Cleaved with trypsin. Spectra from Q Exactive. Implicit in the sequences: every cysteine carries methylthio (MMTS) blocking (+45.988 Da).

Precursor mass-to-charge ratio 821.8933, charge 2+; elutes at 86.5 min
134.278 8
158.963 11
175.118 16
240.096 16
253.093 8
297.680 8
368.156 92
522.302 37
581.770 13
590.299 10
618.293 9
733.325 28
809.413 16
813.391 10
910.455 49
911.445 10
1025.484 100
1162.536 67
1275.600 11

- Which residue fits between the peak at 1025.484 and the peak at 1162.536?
  The separation is 137.052, consistent with histidine (H) at residue mass 137.059.

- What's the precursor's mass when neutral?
  That works out to 1641.772 Da: (m/z − 1.00728) × 2.

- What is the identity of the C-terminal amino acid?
  R, arginine.

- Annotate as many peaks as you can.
  175.12 y1
522.30 y4
809.41 y7
910.46 y8
1025.48 y9
1162.54 y10
581.77 y10²⁺
240.10 b2
368.16 b3
618.29 b5
733.33 b6
590.30 a5
253.09 int. HD

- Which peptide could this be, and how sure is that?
  (-17.03)-QQQLHDTSAEAYLR - 99%

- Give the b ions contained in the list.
  b2, b3, b5 and b6.

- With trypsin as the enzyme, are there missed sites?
  Missed sites: 0.